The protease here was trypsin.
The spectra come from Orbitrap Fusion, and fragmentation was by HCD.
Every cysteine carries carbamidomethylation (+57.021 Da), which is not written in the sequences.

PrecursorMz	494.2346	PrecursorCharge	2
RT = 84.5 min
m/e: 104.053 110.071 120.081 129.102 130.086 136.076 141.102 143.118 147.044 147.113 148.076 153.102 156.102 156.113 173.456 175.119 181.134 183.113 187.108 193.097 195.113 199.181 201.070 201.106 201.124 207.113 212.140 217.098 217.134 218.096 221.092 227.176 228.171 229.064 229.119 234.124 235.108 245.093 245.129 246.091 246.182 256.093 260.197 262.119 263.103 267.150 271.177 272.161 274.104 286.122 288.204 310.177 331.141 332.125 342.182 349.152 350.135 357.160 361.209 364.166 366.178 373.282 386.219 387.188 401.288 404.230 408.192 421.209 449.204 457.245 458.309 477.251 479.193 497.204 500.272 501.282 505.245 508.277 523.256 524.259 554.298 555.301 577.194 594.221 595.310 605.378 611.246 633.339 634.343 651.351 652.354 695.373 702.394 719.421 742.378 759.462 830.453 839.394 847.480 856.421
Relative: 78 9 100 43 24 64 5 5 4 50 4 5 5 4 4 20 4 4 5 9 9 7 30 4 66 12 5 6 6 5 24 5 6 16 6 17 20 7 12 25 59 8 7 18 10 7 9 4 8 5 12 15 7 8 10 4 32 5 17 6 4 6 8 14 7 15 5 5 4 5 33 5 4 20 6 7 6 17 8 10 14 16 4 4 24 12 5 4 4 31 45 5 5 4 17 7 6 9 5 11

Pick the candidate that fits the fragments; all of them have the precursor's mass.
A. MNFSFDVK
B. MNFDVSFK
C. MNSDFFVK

Candidate A, MNFSFDVK. Matched ions (b and y): 8 for A, 5 for B and 5 for C.

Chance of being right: 99%
Assigned peaks: 104.053 = immonium M, 120.081 = immonium F, 129.102 = y1-18, 130.086 = y1-17, 147.113 = y1, 218.096 = a2, 228.171 = y2-18, 229.064 = b2-17, 246.091 = b2, 246.182 = y2, 331.141 = internal-NFS-18, 332.125 = internal-SFD-18, 349.152 = internal-NFS, 350.135 = internal-SFD, 361.209 = y3, 449.204 = internal-SFDV, 497.204 = internal-FSFD, 508.277 = y4, 595.310 = y5, 742.378 = y6, 839.394 = y7-17, 856.421 = y7